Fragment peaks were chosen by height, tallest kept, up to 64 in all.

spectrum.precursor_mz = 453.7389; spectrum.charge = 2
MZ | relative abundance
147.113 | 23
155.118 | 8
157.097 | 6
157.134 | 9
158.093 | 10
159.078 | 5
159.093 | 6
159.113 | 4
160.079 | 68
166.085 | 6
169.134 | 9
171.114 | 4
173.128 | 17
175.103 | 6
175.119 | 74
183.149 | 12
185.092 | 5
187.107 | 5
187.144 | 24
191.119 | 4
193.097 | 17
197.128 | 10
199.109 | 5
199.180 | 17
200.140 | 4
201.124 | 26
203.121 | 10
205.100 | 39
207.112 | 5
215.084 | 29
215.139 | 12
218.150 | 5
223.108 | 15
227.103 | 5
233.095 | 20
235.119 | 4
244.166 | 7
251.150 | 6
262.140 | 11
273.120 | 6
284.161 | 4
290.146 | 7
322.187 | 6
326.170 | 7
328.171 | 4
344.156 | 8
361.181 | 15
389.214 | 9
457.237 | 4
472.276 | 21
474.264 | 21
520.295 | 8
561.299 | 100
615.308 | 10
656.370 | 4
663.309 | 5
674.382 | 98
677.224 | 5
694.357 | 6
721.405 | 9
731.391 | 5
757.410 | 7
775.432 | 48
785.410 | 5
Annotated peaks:
175.12  y1 +R
290.15  y2 +D
361.18  y3 +A
474.26  y4 +L
561.30  y5 +S
674.38  y6 +L
775.43  y7 +T
233.10  b2 +MT
158.09  y1-NH3
273.12  y2-NH3
344.16  y3-NH3
457.24  y4-NH3
656.37  y6-H2O
215.08  b2-H2O
328.17  b3-H2O
205.10  a2
173.13  internal LS-CO
187.14  internal TL-CO
197.13  internal TL-H2O
201.12  internal LS
215.14  internal TL
Candidate sequences: {"MTLSLADR": 0.99}
Mods: none
Molecular formula: C37H67N11O13S
Calculated mass: 905.4641 Da
Bond coverage: 7 of 7

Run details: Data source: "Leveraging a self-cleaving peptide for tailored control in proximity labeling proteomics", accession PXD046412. Source species: Homo sapiens. Conditions of this sample: material: cells; extract: streptavidin pull-down of biotinylated proteins. Digestion was done with trypsin. Which instrument? Q Exactive HF. Fragment peaks have been charge-reduced to 1+ wherever their charge could be determined.